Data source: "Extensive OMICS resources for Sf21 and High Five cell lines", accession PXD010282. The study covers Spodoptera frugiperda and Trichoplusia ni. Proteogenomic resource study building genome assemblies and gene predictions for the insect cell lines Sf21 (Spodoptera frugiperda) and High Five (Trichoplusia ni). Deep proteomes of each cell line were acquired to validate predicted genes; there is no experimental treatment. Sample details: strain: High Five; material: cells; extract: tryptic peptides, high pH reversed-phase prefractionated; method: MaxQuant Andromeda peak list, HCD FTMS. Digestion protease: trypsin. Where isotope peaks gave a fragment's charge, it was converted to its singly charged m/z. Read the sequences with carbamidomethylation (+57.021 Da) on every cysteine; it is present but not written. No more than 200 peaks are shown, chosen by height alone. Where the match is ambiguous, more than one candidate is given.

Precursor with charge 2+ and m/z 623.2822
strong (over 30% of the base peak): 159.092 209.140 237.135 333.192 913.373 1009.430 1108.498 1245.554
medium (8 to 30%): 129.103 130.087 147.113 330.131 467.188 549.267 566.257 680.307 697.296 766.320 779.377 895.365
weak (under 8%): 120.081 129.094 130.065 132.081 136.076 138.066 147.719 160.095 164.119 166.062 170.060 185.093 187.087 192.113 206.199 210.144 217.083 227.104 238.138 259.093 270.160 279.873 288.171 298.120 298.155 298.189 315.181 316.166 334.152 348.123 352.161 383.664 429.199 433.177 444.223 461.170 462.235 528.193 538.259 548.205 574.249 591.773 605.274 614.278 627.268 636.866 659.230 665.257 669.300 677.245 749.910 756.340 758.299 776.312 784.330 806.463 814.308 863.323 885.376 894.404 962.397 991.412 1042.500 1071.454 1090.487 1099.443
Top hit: HVDDVMSEWK (0.99)
Modified residues: none
Calculated monoisotopic mass: 1244.5496 Da
Precursor mass error: +0.2 ppm
Intensity explained: 90%
Bond coverage: 9 of 9
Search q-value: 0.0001
Source protein: Gephyrin (LOC113502955, A0A7E5WIB2)
Measured neutral mass: 1244.550 Da
Fragment assignments:
m/z 147.113: y1+
m/z 333.192: y2+
m/z 462.235: y3+
m/z 549.267: y4+
m/z 680.307: y5+
m/z 779.377: y6+
m/z 894.404: y7+
m/z 1009.430: y8+
m/z 1108.498: y9+
m/z 237.135: b2+
m/z 352.161: b3+
m/z 467.188: b4+
m/z 566.257: b5+
m/z 697.296: b6+
m/z 784.330: b7+
m/z 913.373: b8+
m/z 1099.443: b9+
m/z 129.103: y1-H2O+
m/z 130.087: y1-NH3+
m/z 315.181: y2-H2O+
m/z 316.166: y2-NH3+
m/z 444.223: y3-H2O+
m/z 991.412: y8-H2O+
m/z 1090.487: y9-H2O+
m/z 334.152: b3-H2O+
m/z 766.320: b7-H2O+
m/z 383.664: b7-H2O++
m/z 895.365: b8-H2O+
m/z 209.140: a2+
m/z 538.259: a5+
m/z 669.300: a6+
m/z 756.340: a7+
m/z 885.376: a8+
m/z 1071.454: a9+
m/z 614.278: prec-H2O++
m/z 1245.554: prec+
m/z 217.083: internal SE
m/z 330.131: internal VDD
m/z 348.123: internal MSE
m/z 429.199: internal VDDV
m/z 433.177: internal DVMS
m/z 461.170: internal DDVM
m/z 159.092: Imm-W
m/z 160.095: Imm-W iso1
m/z 210.144: a2+ iso1
m/z 238.138: b2+ iso1